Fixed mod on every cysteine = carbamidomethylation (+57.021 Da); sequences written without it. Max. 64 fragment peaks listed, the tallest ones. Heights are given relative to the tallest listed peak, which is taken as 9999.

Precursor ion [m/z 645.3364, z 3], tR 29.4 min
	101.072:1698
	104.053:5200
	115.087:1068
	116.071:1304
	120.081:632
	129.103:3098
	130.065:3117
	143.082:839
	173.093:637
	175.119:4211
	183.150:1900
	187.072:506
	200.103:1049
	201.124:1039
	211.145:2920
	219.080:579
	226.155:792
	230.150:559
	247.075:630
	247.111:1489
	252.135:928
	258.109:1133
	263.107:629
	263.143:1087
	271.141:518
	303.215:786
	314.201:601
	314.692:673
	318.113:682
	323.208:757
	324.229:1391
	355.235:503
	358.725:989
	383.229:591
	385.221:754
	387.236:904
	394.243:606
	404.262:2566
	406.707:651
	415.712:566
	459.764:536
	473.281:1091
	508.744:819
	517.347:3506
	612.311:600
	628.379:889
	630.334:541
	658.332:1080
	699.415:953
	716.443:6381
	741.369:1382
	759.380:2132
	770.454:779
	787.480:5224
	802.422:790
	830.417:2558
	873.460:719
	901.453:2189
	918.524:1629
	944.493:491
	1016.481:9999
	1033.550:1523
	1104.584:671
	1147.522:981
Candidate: DLRSWTAADMAAQITKR (confidence 99%)
PTMs: none
Calculated monoisotopic mass: 1932.9840 Da
Share of listed intensity explained: 77%
Cleavages seen: 13 of 16
Interpreted peaks:
	101.072:1698 (immonium Q)
	104.053:5200 (immonium M)
	115.087:1068 (internal AA-CO)
	116.071:1304 (n/a)
	120.081:632 (n/a)
	129.103:3098 (n/a)
	130.065:3117 (n/a)
	143.082:839 (internal AA)
	173.093:637 (internal TA)
	175.119:4211 (y1)
	183.150:1900 (n/a)
	187.072:506 (internal AD)
	200.103:1049 (internal AQ)
	201.124:1039 (a2)
	211.145:2920 (n/a)
	219.080:579 (internal DM-CO)
	226.155:792 (n/a)
	230.150:559 (internal TK)
	247.075:630 (internal DM)
	247.111:1489 (n/a)
	252.135:928 (n/a)
	258.109:1133 (internal AAD)
	263.107:629 (n/a)
	263.143:1087 (n/a)
	271.141:518 (internal AAQ)
	303.215:786 (y2)
	314.201:601 (y5-H2O^2)
	314.692:673 (y5-NH3^2)
	318.113:682 (internal ADM)
	323.208:757 (y5^2)
	324.229:1391 (n/a)
	355.235:503 (n/a)
	358.725:989 (y6^2)
	383.229:591 (n/a)
	385.221:754 (b3)
	387.236:904 (y3-NH3)
	394.243:606 (y7^2)
	404.262:2566 (y3)
	406.707:651 (b7-H2O^2)
	415.712:566 (b7^2)
	459.764:536 (y8^2)
	473.281:1091 (n/a)
	508.744:819 (b9^2)
	517.347:3506 (y4)
	612.311:600 (n/a)
	628.379:889 (y5-NH3)
	630.334:541 (a5)
	658.332:1080 (b5)
	699.415:953 (y6-NH3)
	716.443:6381 (y6)
	741.369:1382 (b6-H2O)
	759.380:2132 (b6)
	770.454:779 (y7-NH3)
	787.480:5224 (y7)
	802.422:790 (a7)
	830.417:2558 (b7)
	873.460:719 (a8)
	901.453:2189 (b8)
	918.524:1629 (y8)
	944.493:491 (n/a)
	1016.481:9999 (b9)
	1033.550:1523 (y9)
	1104.584:671 (y10)
	1147.522:981 (b10)

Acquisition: The sample comes from Homo sapiens. Experimental condition: strain: EBV-transformed B-lymphoblastoid cell line; material: cells; medium: RPMI with 10% fetal calf serum; extract: HLA-DQ bound peptides, anti-DQ affinity purification and acid elution; method: nano-LC C18, Q Exactive data-dependent acquisition, positive mode. Note that fragmentation was by HCD.